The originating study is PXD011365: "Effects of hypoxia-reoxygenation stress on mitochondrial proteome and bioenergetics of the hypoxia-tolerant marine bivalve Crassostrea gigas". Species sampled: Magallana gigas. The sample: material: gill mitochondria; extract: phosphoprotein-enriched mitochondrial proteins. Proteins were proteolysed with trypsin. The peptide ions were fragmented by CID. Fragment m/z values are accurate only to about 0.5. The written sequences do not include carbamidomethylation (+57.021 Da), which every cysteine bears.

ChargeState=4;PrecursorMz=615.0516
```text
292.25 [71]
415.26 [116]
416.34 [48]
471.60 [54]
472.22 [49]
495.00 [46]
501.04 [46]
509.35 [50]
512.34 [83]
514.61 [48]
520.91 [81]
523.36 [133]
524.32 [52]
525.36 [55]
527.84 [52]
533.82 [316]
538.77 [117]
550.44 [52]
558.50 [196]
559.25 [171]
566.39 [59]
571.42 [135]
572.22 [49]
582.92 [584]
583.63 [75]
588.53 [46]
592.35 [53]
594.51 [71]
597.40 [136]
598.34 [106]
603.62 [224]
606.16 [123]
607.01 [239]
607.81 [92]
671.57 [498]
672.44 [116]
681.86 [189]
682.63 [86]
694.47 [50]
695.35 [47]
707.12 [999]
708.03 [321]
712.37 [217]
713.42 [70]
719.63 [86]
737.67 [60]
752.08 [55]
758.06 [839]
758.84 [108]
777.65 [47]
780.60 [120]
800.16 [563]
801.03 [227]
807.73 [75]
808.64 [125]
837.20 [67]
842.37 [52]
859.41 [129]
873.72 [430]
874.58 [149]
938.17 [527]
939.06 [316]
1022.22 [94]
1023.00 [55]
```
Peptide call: SVNNPAEFWAEASEDIVWHKK
P(correct): 99%
Modifications: none; Elemental formula: C112H161N29O34; Precursor error: +0.5 ppm; Matched intensity: 61%; Bonds covered: 9 of 20; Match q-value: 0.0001
Marked peaks: y9++ 571.42, y10++ 607.01, y11++ 671.57, y12++ 707.12, y13++ 800.16, y13+++ 533.82, y14++ 873.72, y14+++ 582.92, y15++ 938.17, y17++ 1022.22, y17+++ 681.86, b4 415.26, b5 512.34, b7 712.37, b8 859.41, b9++ 523.36, b10++ 559.25, b8-NH3 842.37, y19+++ or b14-H2O++ 758.06, b7 iso1 713.42